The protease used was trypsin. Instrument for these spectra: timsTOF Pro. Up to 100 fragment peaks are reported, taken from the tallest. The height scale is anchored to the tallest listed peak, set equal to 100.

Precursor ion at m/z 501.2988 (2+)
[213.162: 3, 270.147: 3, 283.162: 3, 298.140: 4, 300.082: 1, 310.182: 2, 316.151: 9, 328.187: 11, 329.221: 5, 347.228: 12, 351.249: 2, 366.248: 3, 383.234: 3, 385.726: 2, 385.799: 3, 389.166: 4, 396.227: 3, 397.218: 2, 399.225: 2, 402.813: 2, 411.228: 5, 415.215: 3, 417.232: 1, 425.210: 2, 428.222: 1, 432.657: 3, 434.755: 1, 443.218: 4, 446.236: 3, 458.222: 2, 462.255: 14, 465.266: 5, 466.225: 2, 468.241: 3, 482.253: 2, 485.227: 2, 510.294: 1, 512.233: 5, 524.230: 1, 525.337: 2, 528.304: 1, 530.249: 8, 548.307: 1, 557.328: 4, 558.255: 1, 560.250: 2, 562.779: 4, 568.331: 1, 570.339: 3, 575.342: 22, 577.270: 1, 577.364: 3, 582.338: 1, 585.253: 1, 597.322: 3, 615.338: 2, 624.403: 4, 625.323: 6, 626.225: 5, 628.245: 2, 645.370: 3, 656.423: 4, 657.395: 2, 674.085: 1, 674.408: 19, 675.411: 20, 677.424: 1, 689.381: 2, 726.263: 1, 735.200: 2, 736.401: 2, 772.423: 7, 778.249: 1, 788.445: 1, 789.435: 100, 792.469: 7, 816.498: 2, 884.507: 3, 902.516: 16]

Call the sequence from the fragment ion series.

Precursor m/z 501.2988, charge 2+, neutral mass 1000.583 Da.

We read the y series from the C-terminus, starting from water plus a proton (19.018):
y ion 347.228: +328.210 = a gap (residues unknown)
y ion 462.255: +115.027 = D
y ion 575.342: +113.087 = L/I
y ion 674.408: +99.066 = V
y ion 789.435: +115.027 = D
y ion 902.516: +113.081 = L/I
How far from the last y ion to MH+? 99.07 = V

b series, N-terminal residue first, counted from a proton (1.007):
b2 213.162: +212.155 = a mass that would fit L/I + V
b3 328.187: +115.025 = D

The steps fix VLDVLD<328.210>, where a mass stands for residues that they leave open. L is written for L/I.

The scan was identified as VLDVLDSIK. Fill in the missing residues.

- SIK: calculated 328.211, observed 328.210
Calculated mass 1000.580 Da; observed 1000.583 Da.

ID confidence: 0.99
Fragment ions: {"213.162": "b2", "298.140": "int LDS-H2O", "316.151": "int LDS", "328.187": "b3", "329.221": "y3-H2O", "347.228": "y3", "415.215": "int VLDS", "462.255": "y4", "557.328": "y5-H2O", "575.342": "y5", "674.408": "y6", "789.435": "y7", "884.507": "y8-H2O", "902.516": "y8"}